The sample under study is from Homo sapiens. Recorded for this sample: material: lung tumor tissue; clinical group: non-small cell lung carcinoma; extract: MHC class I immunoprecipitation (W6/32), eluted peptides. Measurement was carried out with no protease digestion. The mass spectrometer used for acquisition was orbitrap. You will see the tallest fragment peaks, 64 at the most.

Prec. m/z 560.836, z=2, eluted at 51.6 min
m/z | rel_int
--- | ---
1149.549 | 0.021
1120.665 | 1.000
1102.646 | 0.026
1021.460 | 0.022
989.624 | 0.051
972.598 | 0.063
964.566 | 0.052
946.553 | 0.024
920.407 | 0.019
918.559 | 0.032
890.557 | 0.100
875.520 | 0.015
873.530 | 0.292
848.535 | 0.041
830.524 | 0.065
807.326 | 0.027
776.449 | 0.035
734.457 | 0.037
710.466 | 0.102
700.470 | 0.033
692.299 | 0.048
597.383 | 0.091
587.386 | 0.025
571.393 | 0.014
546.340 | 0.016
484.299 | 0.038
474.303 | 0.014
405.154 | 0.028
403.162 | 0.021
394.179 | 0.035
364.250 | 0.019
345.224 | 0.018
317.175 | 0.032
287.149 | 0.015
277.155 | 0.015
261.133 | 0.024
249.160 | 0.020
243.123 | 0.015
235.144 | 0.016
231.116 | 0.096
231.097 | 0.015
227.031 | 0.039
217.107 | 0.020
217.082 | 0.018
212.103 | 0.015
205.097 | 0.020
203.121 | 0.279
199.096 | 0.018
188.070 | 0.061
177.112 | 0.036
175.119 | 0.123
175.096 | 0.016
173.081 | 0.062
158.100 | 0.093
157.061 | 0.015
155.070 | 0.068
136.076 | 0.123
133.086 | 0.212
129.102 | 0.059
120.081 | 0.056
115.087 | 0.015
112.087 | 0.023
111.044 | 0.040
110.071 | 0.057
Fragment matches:
prec 1120.665
y7-NH3 873.530
a2 203.121
y1 175.119
imm(Y) 136.076
y6-NH3 710.466
y7 890.557
b2 231.116
y5-NH3 597.383
y8-NH3 972.598
y8 989.624
y4-NH3 484.299
b3 394.179
b6 776.449
a8 918.559
b8 946.553
imm(R-NH3) 112.087
y6^2+ 364.250
y3 345.224
internal YLIR 546.340
b7 875.520
What it could be:
1) MVYLIRVAR | almost certain
Elemental formula: C51H89N15O11S
Explained intensity: 62%
Backbone bonds with an ion: 6 of 8
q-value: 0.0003
Protein: Kunitz-type protease inhibitor 2 (SPINT2, O43291)
Residues: 217-225
Protein's organism: Homo sapiens
Order not fixed by the main ion series: L4-R6